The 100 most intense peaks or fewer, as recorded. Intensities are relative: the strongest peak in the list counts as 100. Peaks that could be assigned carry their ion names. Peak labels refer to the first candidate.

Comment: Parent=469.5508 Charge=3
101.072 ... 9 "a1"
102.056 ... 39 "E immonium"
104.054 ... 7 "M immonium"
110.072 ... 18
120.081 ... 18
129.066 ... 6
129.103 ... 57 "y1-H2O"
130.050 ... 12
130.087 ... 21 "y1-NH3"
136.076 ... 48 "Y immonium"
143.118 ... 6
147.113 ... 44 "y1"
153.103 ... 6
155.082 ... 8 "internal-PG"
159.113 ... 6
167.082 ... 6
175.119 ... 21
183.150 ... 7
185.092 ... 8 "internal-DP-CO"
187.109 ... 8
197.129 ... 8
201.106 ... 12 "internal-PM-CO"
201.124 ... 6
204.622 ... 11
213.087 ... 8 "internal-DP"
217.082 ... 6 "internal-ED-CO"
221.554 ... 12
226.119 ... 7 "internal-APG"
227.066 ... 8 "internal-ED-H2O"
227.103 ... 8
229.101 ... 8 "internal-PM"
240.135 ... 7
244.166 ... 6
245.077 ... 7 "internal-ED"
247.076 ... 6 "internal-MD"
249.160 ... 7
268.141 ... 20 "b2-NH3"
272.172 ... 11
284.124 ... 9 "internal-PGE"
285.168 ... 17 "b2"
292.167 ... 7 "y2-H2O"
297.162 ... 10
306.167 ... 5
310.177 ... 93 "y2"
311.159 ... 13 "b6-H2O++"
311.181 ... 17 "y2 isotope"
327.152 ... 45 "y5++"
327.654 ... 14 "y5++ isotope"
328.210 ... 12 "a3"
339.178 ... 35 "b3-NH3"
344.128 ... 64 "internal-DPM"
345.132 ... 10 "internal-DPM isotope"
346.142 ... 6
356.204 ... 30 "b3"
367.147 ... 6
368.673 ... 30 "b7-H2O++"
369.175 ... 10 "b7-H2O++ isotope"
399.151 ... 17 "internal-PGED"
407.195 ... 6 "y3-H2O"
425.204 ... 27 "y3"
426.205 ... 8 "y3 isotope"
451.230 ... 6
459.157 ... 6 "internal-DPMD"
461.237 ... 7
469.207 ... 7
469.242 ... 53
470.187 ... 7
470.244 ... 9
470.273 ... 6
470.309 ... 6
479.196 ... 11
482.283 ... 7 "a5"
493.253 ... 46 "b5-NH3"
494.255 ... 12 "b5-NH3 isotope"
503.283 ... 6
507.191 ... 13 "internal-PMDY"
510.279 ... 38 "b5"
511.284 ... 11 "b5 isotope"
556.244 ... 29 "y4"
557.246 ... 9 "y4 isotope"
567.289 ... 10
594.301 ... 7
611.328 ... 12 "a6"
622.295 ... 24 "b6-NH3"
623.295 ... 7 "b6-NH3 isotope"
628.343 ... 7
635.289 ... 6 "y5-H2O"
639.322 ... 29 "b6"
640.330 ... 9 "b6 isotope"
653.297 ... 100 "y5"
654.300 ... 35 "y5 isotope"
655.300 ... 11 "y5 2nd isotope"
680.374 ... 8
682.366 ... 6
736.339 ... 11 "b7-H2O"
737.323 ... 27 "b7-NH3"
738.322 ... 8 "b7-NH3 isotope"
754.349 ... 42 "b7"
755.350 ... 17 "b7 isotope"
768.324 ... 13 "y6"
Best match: QRAPGEDPMDYK
Chance of being right: 0.99
Runners-up: -
Elemental formula: C59H91N17O21S | Protein: RAC-beta serine/threonine-protein kinase (AKT2, P31751) | Residues: 112-123 | Species: Homo sapiens | Neutral mass: 1405.631 Da | Order not shown by the fragments: Q1-R2, P4-G5

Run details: Biological source: Homo sapiens. Experimental condition: material: bladder tissue; method: LC-MS/MS, Q Exactive HF. The digest was prepared with trypsin. The fragmentation method was HCD.